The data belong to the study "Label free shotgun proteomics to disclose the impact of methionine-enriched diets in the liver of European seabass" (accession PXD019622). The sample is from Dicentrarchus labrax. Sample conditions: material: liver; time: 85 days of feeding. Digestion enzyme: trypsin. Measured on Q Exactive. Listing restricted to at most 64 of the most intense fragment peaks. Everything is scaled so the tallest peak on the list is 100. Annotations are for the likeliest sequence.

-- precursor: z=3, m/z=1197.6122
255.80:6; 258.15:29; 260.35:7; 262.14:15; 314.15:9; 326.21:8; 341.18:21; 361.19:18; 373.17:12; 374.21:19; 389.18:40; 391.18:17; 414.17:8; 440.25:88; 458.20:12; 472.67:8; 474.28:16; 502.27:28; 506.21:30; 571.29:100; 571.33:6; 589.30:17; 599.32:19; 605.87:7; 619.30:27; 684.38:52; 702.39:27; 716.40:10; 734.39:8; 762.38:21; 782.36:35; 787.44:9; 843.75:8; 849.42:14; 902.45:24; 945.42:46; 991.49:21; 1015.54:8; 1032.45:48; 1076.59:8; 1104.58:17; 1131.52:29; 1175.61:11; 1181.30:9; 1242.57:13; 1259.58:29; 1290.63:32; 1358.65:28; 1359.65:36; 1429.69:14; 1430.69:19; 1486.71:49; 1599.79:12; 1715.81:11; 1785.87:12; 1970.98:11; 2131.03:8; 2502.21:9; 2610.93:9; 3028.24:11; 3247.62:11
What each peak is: [(258.15, "b3"), (262.14, "y2"), (361.19, "a4"), (373.17, "y3-H2O"), (374.21, "internal-YPL"), (389.18, "b4"), (391.18, "y3"), (414.17, "internal-SYY"), (474.28, "a5"), (502.27, "b5"), (506.21, "y4"), (571.29, "b6-H2O"), (589.30, "b6"), (599.32, "internal-PQYPL"), (619.30, "y5"), (684.38, "b7-H2O"), (702.39, "b7"), (762.38, "internal-PQYPLY"), (782.36, "y6"), (945.42, "y7"), (1032.45, "y8"), (1131.52, "y9"), (1259.58, "y10"), (1358.65, "y11"), (1359.65, "y11 M+1"), (1429.69, "y12"), (1430.69, "y12 M+1"), (1486.71, "y13"), (1599.79, "y14"), (1785.87, "y16")]
Putative peptide: TGVMISIPQYPLYSAALADLGAVQVSYYLDEDK, fairly confident
Modifications: none
Theoretical neutral mass: 3589.7902 Da
Precursor error: +6.8 ppm
Matched intensity: 66%
Order not shown by the fragments: T1-V3, P8-L17, A18-D19, D32-K33